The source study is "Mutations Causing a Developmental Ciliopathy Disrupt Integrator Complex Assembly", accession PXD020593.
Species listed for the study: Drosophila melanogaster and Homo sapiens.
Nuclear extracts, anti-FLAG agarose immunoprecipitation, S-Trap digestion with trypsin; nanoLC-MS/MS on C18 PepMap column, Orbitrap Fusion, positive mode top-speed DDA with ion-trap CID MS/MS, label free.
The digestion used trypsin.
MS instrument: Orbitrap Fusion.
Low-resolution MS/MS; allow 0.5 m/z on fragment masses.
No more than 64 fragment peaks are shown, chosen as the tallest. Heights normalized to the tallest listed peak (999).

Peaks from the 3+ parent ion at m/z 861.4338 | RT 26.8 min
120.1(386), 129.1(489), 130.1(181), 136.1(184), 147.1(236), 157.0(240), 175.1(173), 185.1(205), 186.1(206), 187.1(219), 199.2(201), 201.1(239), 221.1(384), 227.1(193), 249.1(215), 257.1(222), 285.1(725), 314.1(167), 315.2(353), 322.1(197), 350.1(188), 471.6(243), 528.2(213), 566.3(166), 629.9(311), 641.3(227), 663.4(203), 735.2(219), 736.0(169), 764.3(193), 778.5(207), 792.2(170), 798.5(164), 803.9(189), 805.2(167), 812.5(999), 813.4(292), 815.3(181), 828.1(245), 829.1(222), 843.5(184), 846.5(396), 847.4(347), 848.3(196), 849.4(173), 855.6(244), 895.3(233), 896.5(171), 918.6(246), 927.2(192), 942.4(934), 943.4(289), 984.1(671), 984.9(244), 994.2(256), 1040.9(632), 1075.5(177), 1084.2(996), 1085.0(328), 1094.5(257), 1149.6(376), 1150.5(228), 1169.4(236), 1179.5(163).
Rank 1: VGQMSINQAAIHYNLPYSSLYGR - high
Modifications: none
Molecular formula: C115H176N32O34S
Calculated mass: 2581.2747 Da
Error: +1.9 ppm
Bond coverage: 13 of 22
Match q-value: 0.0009
Measured neutral mass: 2581.280 Da
Stretches of unproven order: V1-G2, Q8-A10, H12-Y13, P16-L20, Y21-G22
Fragment annotation: 129.1 a2, 136.1 Y immonium, 157.0 b2, 175.1 y1, 257.1 a3, 285.1 b3, 735.2 y12²⁺, 764.3 b14²⁺, 792.2 y13²⁺, 855.6 precursor-H2O³⁺, 927.2 y16²⁺, 942.4 y8, 943.4 y8 iso1, 984.1 y17²⁺, 1040.9 y18²⁺, 1084.2 y19²⁺, 1094.5 b20²⁺, 1149.6 y20²⁺, 1169.4 y10